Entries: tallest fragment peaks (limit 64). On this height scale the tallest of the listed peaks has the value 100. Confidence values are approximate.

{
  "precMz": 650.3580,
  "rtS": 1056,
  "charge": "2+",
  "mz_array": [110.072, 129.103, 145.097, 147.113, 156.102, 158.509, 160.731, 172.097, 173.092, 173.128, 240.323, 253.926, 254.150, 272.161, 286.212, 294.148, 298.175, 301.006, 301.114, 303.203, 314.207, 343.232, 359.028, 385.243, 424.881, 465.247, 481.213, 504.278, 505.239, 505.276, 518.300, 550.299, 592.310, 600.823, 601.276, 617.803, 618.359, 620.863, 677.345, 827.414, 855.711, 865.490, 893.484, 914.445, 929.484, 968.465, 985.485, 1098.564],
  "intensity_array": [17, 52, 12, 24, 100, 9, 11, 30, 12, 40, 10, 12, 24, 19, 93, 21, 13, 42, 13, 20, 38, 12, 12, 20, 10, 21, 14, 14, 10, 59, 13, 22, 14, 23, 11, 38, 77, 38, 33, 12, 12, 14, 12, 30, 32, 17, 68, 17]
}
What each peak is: 147.113 y1 +K, 294.148 y2 +M[Oxidation], 592.310 y5 +ANI, 929.484 y7 +HK[Lactyl], 465.247 y7²⁺, 550.299 y9²⁺ +AV, 600.823 y10²⁺ +T, 272.161 b3 +VTA, 893.484 b8, 129.103 y1-H2O, 343.232 y3-CH4SO, 518.300 y9-CH4SO²⁺, 254.150 b3-H2O, 173.128 a2, 865.490 a8, 618.359 p-CH4SO²⁺, 110.072 imm H
Candidate sequences: {"VTAVHK[Lactyl]ANIM[Oxidation]K": "probable"}
Mods: lactylation on K6 and oxidation on M10
Molecular formula: C56H98N16O17S
Explained intensity: 35%
Bond coverage: 8 of 10
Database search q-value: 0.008
Measured neutral mass: 1298.701 Da

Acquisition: The sample material stems from Frankliniella sp. BIOUG14947-G11. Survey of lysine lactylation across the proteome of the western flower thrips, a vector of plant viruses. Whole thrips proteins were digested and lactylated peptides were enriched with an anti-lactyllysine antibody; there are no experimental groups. The sample: material: whole insect; extract: anti-lactyllysine immunoaffinity enrichment. Digest: trypsin. Instrument = Q Exactive HF; fragmentation = HCD.